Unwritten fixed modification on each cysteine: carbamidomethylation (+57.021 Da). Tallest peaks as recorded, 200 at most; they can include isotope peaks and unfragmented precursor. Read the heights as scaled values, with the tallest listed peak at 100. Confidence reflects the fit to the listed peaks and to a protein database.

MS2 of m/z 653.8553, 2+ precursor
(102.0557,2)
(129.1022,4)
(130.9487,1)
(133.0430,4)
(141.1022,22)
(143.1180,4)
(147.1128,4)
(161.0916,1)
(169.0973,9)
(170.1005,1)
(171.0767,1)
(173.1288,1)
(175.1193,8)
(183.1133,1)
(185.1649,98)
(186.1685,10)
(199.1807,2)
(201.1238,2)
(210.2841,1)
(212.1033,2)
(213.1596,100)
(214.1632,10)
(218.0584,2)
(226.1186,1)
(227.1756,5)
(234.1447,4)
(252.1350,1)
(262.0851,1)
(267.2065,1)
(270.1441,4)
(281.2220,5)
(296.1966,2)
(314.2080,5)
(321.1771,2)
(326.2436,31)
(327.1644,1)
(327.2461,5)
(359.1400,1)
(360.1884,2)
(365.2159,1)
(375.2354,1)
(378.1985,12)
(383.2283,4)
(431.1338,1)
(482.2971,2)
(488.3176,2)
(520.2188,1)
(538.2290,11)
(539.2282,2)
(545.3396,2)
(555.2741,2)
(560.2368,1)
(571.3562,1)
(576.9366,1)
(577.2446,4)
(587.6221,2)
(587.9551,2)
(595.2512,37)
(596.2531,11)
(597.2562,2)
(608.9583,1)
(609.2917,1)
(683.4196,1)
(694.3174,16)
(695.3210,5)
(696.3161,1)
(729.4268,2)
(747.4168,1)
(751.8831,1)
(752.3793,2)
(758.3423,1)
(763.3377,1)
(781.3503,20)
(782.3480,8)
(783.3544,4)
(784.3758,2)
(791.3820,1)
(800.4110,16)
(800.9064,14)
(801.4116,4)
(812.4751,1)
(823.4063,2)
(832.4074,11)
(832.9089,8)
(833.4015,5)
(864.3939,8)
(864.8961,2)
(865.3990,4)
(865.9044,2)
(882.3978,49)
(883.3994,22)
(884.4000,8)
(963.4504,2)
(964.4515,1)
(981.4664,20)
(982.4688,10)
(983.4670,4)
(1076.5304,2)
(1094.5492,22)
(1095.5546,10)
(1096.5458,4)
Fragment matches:
y1	147.1128
y2	234.1447
y3	321.1771
y4	378.1985
y5	538.2290
y6	595.2512
y7	694.3174
y8	781.3503
y9	882.3978
y10	981.4664
y11	1094.5492
b2	213.1596
b3	326.2436
y1-H2O	129.1022
y4-H2O	360.1884
y5-H2O	520.2188
y6-H2O	577.2446
y8-H2O	763.3377
y9-H2O	864.3939
y10-H2O	963.4504
y11-H2O	1076.5304
a2	185.1649
int. VT-CO	173.1288
int. VT-H2O	183.1133
int. IL-CO	199.1807
int. VT	201.1238
int. GC	218.0584
int. IL	227.1756
int. LVT-H2O	296.1966
int. LVT	314.2080
imm. C(cam)	133.0430
a2 iso1	186.1685
b2 iso1	214.1632
b3 iso1	327.2461
y5 iso1	539.2282
y6 iso1	596.2531
y6 iso2	597.2562
y7 iso1	695.3210
y8 iso1	782.3480
y8 iso2	783.3544
y9-H2O iso1	865.3990
y9 iso1	883.3994
y9 iso2	884.4000
y10-H2O iso1	964.4515
y10 iso1	982.4688
y10 iso2	983.4670
y11 iso1	1095.5546
Best match: VILVTSVGCGSSK (secure, 99%)
Modified residues: only the fixed ones | Elemental formula: C55H99N15O19S | Monoisotopic mass: 1305.6962 Da | Share of listed intensity explained: 78% | Bonds covered: 11 of 12 | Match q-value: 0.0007 | Neutral mass: 1305.696 Da | Order not shown by the fragments: V1-I2

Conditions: Sampled organism(s): Phaeodactylum tricornutum. The study provides a reference proteome of the model diatom Phaeodactylum tricornutum under nitrogen shortage. Cells were grown for 7 days in triplicate flasks in nitrogen-rich (10N10P) or nitrate-free (00N10P) artificial seawater medium, and proteomes were compared by label-free quantitative proteomics. Recorded for this sample: strain: Pt1 CCMP2561; material: cells; time: 7 days. Digest: trypsin. Spectra from Q Exactive HF, fragmentation method HCD.